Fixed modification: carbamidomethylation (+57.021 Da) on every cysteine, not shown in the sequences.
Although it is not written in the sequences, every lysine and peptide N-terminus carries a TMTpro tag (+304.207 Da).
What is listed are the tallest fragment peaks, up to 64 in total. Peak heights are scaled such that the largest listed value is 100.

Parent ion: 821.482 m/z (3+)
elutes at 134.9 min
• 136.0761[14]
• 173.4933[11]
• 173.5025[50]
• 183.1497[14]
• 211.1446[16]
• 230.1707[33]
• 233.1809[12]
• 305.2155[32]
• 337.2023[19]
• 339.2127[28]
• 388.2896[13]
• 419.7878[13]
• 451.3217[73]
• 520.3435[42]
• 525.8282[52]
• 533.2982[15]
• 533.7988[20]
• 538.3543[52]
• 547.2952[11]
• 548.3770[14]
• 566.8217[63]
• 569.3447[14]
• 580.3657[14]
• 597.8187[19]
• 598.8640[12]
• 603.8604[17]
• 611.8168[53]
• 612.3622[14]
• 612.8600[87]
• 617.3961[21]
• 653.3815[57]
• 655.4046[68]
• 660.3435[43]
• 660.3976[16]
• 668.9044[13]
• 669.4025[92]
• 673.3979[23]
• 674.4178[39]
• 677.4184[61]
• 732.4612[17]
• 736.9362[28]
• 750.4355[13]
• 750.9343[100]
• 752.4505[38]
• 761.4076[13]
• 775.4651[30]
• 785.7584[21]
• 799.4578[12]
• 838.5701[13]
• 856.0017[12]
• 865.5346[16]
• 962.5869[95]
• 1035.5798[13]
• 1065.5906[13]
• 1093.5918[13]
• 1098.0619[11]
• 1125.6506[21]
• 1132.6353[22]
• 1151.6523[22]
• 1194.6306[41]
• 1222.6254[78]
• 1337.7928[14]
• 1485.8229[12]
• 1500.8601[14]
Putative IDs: {"TKPDSSIYPLVDSK": "99%"}
Backbone bonds with an ion: 11 of 13; Residues the ladder does not order: T1-K2, P3-D4
Fragment ions:
• 136.0761[14] = Y immonium
• 173.4933[11] = unknown
• 173.5025[50] = unknown
• 183.1497[14] = internal PL-28
• 211.1446[16] = internal PL
• 230.1707[33] = unknown
• 233.1809[12] = unknown
• 305.2155[32] = tag ion
• 337.2023[19] = unknown
• 339.2127[28] = unknown
• 388.2896[13] = unknown
• 419.7878[13] = b_2^2+
• 451.3217[73] = y_1
• 520.3435[42] = y_2-18
• 525.8282[52] = b_4^2+
• 533.2982[15] = unknown
• 533.7988[20] = unknown
• 538.3543[52] = y_2
• 547.2952[11] = unknown
• 548.3770[14] = unknown
• 566.8217[63] = unknown
• 569.3447[14] = b_5^2+
• 580.3657[14] = unknown
• 597.8187[19] = unknown
• 598.8640[12] = unknown
• 603.8604[17] = b_6-18^2+
• 611.8168[53] = unknown
• 612.3622[14] = unknown
• 612.8600[87] = b_6^2+
• 617.3961[21] = unknown
• 653.3815[57] = y_3
• 655.4046[68] = unknown
• 660.3435[43] = unknown
• 660.3976[16] = b_7-18^2+
• 668.9044[13] = unknown
• 669.4025[92] = b_7^2+
• 673.3979[23] = unknown
• 674.4178[39] = unknown
• 677.4184[61] = unknown
• 732.4612[17] = unknown
• 736.9362[28] = unknown
• 750.4355[13] = unknown
• 750.9343[100] = b_8^2+
• 752.4505[38] = y_4
• 761.4076[13] = unknown
• 775.4651[30] = unknown
• 785.7584[21] = unknown
• 799.4578[12] = b_9^2+
• 838.5701[13] = b_2
• 856.0017[12] = b_10^2+
• 865.5346[16] = y_5
• 962.5869[95] = y_6
• 1035.5798[13] = unknown
• 1065.5906[13] = unknown
• 1093.5918[13] = unknown
• 1098.0619[11] = unknown
• 1125.6506[21] = y_7
• 1132.6353[22] = unknown
• 1151.6523[22] = unknown
• 1194.6306[41] = unknown
• 1222.6254[78] = unknown
• 1337.7928[14] = b_7
• 1485.8229[12] = unknown
• 1500.8601[14] = b_8

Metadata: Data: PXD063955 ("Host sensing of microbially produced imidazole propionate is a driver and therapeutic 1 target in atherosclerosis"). Organism of origin: Mus musculus. Proteins were proteolysed with trypsin. MS2 spectra: HCD, acquired on Orbitrap Fusion.